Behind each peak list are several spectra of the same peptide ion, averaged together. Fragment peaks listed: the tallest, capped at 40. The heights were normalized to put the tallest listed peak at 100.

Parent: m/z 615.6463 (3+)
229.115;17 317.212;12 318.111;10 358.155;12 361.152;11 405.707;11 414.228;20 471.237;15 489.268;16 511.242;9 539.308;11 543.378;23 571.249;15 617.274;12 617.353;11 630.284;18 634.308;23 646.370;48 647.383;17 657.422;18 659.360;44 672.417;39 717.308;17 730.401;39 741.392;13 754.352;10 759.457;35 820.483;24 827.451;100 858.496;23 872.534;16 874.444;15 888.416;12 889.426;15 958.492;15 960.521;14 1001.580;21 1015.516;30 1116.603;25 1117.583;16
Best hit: MADLAQSLGMPAGLGDGLK (confidence 99%)
Matched intensity: 44% | Bond coverage: 10 of 18
Interpreted peaks:
229.115;17[int DL] 317.212;12[y3] 318.111;10[b3] 358.155;12[?] 361.152;11[?] 405.707;11[y9-17(2+)] 414.228;20[y9(2+)] 471.237;15[y10-17(2+)] 489.268;16[y5] 511.242;9[int PAGLGD] 539.308;11[?] 543.378;23[?] 571.249;15[?] 617.274;12[?] 617.353;11[?] 630.284;18[b6] 634.308;23[?] 646.370;48[?] 647.383;17[?] 657.422;18[?] 659.360;44[y7] 672.417;39[?] 717.308;17[b7] 730.401;39[y8] 741.392;13[?] 754.352;10[?] 759.457;35[?] 820.483;24[?] 827.451;100[y9] 858.496;23[?] 872.534;16[?] 874.444;15[?] 888.416;12[?] 889.426;15[?] 958.492;15[y10] 960.521;14[?] 1001.580;21[?] 1015.516;30[y11] 1116.603;25[?] 1117.583;16[?]

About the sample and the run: Material from Zea mays was analysed. For these spectra the fragmentation method was CID.